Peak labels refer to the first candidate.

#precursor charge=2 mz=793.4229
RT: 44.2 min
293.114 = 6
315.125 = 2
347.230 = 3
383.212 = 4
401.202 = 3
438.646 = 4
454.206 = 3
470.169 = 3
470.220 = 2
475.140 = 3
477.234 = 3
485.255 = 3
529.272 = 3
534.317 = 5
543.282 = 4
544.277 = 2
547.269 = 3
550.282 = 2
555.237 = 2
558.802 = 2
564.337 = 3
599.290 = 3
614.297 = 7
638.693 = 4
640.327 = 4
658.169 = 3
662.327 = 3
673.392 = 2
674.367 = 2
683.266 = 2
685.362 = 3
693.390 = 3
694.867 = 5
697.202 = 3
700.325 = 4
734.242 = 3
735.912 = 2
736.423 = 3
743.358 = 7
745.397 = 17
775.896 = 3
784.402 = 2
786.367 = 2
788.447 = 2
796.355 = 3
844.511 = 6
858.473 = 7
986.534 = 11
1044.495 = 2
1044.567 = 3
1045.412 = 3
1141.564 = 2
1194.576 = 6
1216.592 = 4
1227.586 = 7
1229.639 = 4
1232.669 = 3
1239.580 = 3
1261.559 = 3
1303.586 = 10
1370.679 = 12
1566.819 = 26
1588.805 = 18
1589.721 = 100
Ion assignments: [(543.282, "b5"), (614.297, "b12 2+"), (662.327, "b13-NH3 2+"), (735.912, "y14 2+"), (743.358, "b7"), (1227.586, "b12"), (1229.639, "y12")]
Leading candidate: DKLGEAENGDVVLVK (0.90)
Monoisotopic mass: 1584.8359 Da; Error: -2.9 ppm; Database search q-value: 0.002; Protein match: Ribonuclease R (rnr, A0A1M5HMR3); Species: Flavobacterium johnsoniae; Order not shown by the fragments: K2-L3, G4-E5, A6-E7, N8-V12, L13-K15

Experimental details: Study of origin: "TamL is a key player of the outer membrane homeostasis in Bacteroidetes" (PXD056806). The sample under study is from Flavobacterium johnsoniae. Recorded for this sample: medium: CYE medium. The digest was prepared with trypsin. Instrument: timsTOF Pro.